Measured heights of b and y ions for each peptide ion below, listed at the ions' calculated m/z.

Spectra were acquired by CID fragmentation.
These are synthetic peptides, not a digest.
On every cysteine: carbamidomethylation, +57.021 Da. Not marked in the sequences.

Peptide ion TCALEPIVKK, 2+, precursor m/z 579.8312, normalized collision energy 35
262.086 257 b2
275.208 99 y2
333.123 308 b3
357.231 8 y6++
374.276 74 y3
446.207 100 b4
449.292 48 y8++
487.360 20 y4
506.778 4 b9++
529.307 302 y9++
575.249 1 b5
584.413 226 y5
672.302 6 b6
713.456 386 y6
785.386 40 b7
826.540 492 y7
884.455 130 b8
897.577 999 y8
1012.550 34 b9
1057.607 8 y9

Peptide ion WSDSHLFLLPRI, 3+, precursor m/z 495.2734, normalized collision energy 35
193.132 40 y3++
249.674 59 y4++
274.119 56 b2
288.203 12 y2
306.216 54 y5++
307.122 15 b5++
363.664 54 b6++
379.750 37 y6++
385.256 999 y3
389.146 19 b3
436.292 84 y7++
437.198 153 b7++
476.178 145 b4
498.340 132 y4
548.337 237 y9++
550.282 120 b9++
605.851 476 y10++
611.424 427 y5
613.237 128 b5
649.367 678 y11++
676.859 282 b11++
726.321 17 b6
758.492 177 y6
871.576 14 y7
873.389 22 b7
986.473 30 b8
1099.557 1 b9

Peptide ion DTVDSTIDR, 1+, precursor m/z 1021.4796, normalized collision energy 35
290.146 2 y2
316.150 4 b3
403.230 8 y3
431.177 21 b4
504.278 21 y4
518.209 5 b5
591.310 999 y5
619.257 9 b6
706.337 34 y6
732.341 7 b7
805.405 23 y7
847.368 2 b8
906.453 899 y8

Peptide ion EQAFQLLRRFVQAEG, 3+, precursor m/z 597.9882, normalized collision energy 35
205.082 63 y2
258.108 87 b2
276.119 99 y3
329.146 108 b3
404.178 124 y4
476.214 10 b4
481.762 48 y8++
493.775 11 b8++
503.246 67 y5
538.304 112 y9++
571.825 50 b9++
604.273 6 b5
645.359 10 b10++
650.314 104 y6
658.875 363 y11++
694.893 179 b11++
717.357 34 b6
732.410 232 y12++
758.923 229 b12++
767.928 999 y13++
794.441 236 b13++
806.416 13 y7
830.441 13 b7
831.957 5 y14++
858.963 157 b14++
962.517 1 y8
986.542 2 b8
1188.685 1 y10

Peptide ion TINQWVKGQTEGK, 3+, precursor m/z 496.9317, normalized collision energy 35
147.113 1 y1
167.092 1 y3++
204.134 7 y2
215.139 46 b2
217.616 1 y4++
310.156 2 y6++
329.182 3 b3
333.177 1 y3
374.203 13 y7++
423.738 12 y8++
434.225 5 y4
457.241 3 b4
516.777 21 y9++
528.285 2 b9++
562.283 1 y5
578.809 1 b10++
580.807 24 y10++
619.305 9 y6
637.828 999 y11++
643.320 12 b5
643.330 12 b11++
694.370 28 y12++
742.388 4 b6
747.400 2 y7
846.468 2 y8
870.483 1 b7
927.505 1 b8
1032.547 2 y9
1055.563 1 b9
1156.611 1 b10

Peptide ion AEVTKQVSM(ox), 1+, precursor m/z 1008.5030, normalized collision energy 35
300.155 9 b3
401.203 144 b4
480.212 55 y4
529.298 107 b5
608.307 148 y5
657.357 522 b6
709.355 209 y6
756.425 999 b7
808.423 215 y7
843.457 405 b8
937.466 8 y8

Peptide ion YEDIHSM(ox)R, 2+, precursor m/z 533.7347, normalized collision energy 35
175.119 77 y1
273.626 136 y4++
293.113 300 b2
322.154 75 y2
330.168 179 y5++
373.161 23 b6++
387.682 819 y6++
408.140 660 b3
409.186 757 y3
446.679 17 b7++
452.203 268 y7++
521.224 296 b4
546.245 999 y4
658.283 496 b5
659.329 560 y5
745.315 89 b6
774.356 865 y6
892.351 62 b7
903.399 63 y7

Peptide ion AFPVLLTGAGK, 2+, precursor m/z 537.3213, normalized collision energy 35
204.134 10 y2
217.124 1 y5++
219.113 48 b2
275.171 8 y3
316.166 5 b3
330.208 1 y7++
332.193 34 y4
379.742 1 y8++
415.234 14 b4
428.269 999 y9++
433.241 29 y5
501.803 5 y10++
528.318 63 b5
546.325 33 y6
641.402 28 b6
659.409 35 y7
742.450 30 b7
758.477 11 y8
799.471 8 b8
855.530 194 y9
870.508 19 b9
927.530 4 b10

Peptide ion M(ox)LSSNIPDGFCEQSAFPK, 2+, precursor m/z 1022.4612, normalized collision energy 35
348.159 12 b3
391.234 22 y3
435.191 2 b4
462.271 9 y4
549.234 33 b5
549.303 33 y5
557.255 2 y9++
643.280 2 y11++
662.318 284 b6
677.362 16 y6
691.806 19 y12++
748.348 8 y13++
759.371 4 b7
806.404 18 y7
848.885 14 y15++
874.398 31 b8
892.401 39 y16++
931.419 6 b9
948.943 14 y17++
966.435 61 y8
1078.487 21 b10
1113.503 10 y9
1170.525 78 y10
1238.518 7 b11
1285.552 19 y11
1367.561 12 b12
1382.604 999 y12
1495.619 53 b13
1495.689 53 y13
1582.651 5 b14
1609.732 20 y14
1653.688 21 b15
1696.764 22 y15
1783.796 15 y16
1800.757 52 b16
1897.810 2 b17